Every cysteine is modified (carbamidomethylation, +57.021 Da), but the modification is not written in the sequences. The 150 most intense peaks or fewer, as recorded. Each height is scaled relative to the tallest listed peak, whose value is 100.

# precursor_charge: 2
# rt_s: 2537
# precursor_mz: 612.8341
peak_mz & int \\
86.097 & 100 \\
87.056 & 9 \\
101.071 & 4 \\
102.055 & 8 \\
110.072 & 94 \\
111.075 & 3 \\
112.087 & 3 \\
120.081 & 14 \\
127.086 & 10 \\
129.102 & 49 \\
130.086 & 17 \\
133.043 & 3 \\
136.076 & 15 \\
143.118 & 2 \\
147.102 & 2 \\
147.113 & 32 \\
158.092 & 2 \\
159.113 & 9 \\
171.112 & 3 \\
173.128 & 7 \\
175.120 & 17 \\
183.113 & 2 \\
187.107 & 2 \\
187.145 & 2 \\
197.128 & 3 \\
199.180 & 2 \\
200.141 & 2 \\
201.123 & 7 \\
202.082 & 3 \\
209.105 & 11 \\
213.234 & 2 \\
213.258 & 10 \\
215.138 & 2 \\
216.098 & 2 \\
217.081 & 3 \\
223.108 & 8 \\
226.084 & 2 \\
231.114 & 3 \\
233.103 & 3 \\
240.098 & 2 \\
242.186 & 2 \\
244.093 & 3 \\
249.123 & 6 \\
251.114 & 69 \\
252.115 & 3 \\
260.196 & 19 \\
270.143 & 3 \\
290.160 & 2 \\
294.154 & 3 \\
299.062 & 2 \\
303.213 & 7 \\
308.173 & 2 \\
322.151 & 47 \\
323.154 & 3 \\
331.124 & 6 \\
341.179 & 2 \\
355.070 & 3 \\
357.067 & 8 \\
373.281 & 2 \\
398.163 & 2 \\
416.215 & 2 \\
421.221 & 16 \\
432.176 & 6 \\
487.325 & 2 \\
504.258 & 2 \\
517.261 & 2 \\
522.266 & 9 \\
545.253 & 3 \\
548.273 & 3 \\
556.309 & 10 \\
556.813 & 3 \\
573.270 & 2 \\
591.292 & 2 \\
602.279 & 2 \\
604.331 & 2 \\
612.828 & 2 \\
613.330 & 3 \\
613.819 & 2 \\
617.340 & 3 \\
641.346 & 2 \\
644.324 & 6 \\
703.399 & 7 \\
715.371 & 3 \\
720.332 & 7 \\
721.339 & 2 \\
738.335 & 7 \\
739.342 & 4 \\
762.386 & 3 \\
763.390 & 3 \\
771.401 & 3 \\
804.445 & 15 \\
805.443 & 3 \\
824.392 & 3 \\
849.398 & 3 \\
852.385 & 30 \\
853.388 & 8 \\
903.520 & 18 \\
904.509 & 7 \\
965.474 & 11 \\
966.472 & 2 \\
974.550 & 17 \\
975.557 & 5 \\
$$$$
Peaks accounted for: 86.097 imm L/I, 87.056 imm N, 102.055 imm E, 110.072 imm H, 111.075 imm H M+1, 129.102 y1-H2O, 130.086 y1-NH3, 143.118 internal-AV-CO, 147.113 y1, 171.112 internal-AV, 173.128 internal-VT-CO, 183.113 internal-VT-H2O, 201.123 internal-VT, 209.105 internal-HA, 216.098 internal-EN-CO, 217.081 internal-SE, 226.084 internal-EN-H2O, 233.103 b2-H2O, 242.186 y2-H2O, 244.093 internal-EN, 251.114 b2, 252.115 b2 M+1, 260.196 y2, 294.154 a3, 308.173 internal-HAV, 322.151 b3, 323.154 b3 M+1, 331.124 internal-SEN, 373.281 y3, 421.221 b4, 432.176 internal-TSEN, 487.325 y4, 504.258 b5-H2O, 522.266 b5, 556.309 y10++, 556.813 y10++ M+1, 591.292 b6-H2O, 703.399 y6, 720.332 b7-H2O, 721.339 b7-H2O M+1, 738.335 b7, 739.342 b7 M+1, 804.445 y7, 805.443 y7 M+1, 824.392 a8, 852.385 b8, 853.388 b8 M+1, 903.520 y8, 965.474 b9, 966.472 b9 M+1, 974.550 y9, 975.557 y9 M+1
Interpretation: [Acetyl]-AHAVTSENIIK, probability 0.99
Molecular formula: C53H89N15O18 | Monoisotopic mass: 1223.6510 Da | Precursor error: +2.2 ppm | Intensity explained: 77% | Backbone bonds with an ion: 9 of 10 | Order not fixed by the main ion series: S6-E7

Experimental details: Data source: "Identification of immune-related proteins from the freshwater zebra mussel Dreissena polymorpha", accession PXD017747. The sample comes from Dreissena polymorpha. Enzymatic digestion was performed using trypsin. The mass spectrometer used for acquisition was Q Exactive HF.